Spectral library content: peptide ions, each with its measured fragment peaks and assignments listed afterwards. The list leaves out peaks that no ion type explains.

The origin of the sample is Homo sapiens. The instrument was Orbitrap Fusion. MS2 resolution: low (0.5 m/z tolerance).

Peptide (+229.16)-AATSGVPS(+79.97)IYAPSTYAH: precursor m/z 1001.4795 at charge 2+
1846.8/7.6 <b16>
1748.7/20.0 <b16-98>
1677.7/6.6 <b15-98>
1514.6/4.5 <b14-98>
1413.7/4.3 <b13-98>
1327.6/22.4 <b11>
1309.5/5.7 <b11-18>
1287.3/4.6 <y11 iso1>
1286.5/31.1 <y11>
1256.5/13.6 <b10>
1229.6/43.3 <b11-98>
1188.4/58.7 <y11-98>
1158.5/17.1 <b10-98>
995.4/8.8 <b9-98>
992.4/11.1 <precursor-18(2+)>
909.3/15.0 <y8>
882.5/9.8 <b8-98>
746.3/24.2 <y7>
728.2/7.1 <y7-18>
716.3/100.0 <b6>
688.3/15.0 <a6>
676.1/4.7 <y6 iso1>
675.3/51.9 <y6>
657.1/4.9 <y6-18>
617.3/20.9 <b5>
589.2/4.7 <a5>
301.1/4.0 <b1>
Estimated confidence: 99%

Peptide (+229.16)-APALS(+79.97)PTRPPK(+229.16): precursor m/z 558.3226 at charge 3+
686.8/6.7 <y10(2+)>
652.3/4.0 <b5-98 iso1>
651.3/34.8 <b5-98>
637.9/100.0 <y10-98(2+) or y9(2+)>
589.3/3.1 <y9-98(2+)>
582.3/3.9 <b4>
571.3/2.9 <y3 iso1>
570.3/50.4 <y3>
553.8/4.4 <y8-98(2+)>
546.4/3.4 <y7(2+)>
543.3/14.4 <b8-18(2+)>
503.3/56.8 <b8-98(2+)>
473.2/12.5 <y2>
469.3/5.1 <b3>
462.8/75.3 <y6(2+)>
425.3/3.1 <b7-98(2+)>
376.2/21.3 <y1>
374.7/3.6 <b6-98(2+)>
301.2/22.6 <b1>
273.1/9.9 <a1>
Estimated confidence: 99%

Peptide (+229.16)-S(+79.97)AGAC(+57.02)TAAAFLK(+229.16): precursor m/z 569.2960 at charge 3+
1070.2/9.9 <b9>
839.2/17.9 <b6-18>
778.4/21.0 <y5>
756.2/12.2 <b5>
707.4/32.8 <y4>
636.3/86.9 <y3>
596.2/50.6 <b4>
560.2/9.8 <b10-98(2+)>
536.8/11.5 <precursor-98(3+)>
526.0/7.4 <b3 iso1>
525.1/19.3 <b3>
500.2/14.2 <b8(2+)>
489.3/81.0 <y2>
464.7/20.3 <b7(2+)>
455.6/86.9 <b7-18(2+)>
429.1/20.8 <b6(2+)>
376.2/100.0 <y1>
369.1/9.0 <a1>
Estimated confidence: 99%

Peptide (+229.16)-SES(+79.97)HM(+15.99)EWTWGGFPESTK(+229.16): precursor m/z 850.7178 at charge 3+
1051.4/18.6 <y8>
994.5/13.7 <y7>
937.5/9.0 <y6>
798.3/9.0 <b11-18(2+)>
791.4/6.3 <y5 iso1>
790.3/100.0 <y5>
773.4/6.2 <y5-17>
758.6/11.3 <b11-98(2+)>
694.2/5.5 <y4 iso1>
693.2/14.2 <y4>
652.3/7.7 <b4-98>
648.3/7.6 <b8-18(2+)>
606.6/15.1 <b7(2+)>
564.2/30.8 <y3>
546.4/5.7 <y3-18>
515.1/6.3 <b3-98>
513.5/9.6 <b6(2+)>
477.3/17.9 <y2>
464.6/26.1 <b6-98(2+)>
449.1/12.3 <b5(2+)>
446.2/8.9 <b2>
376.2/13.7 <y1>
317.1/6.5 <b1>
159.1/6.4 <W immonium>
Estimated confidence: 98%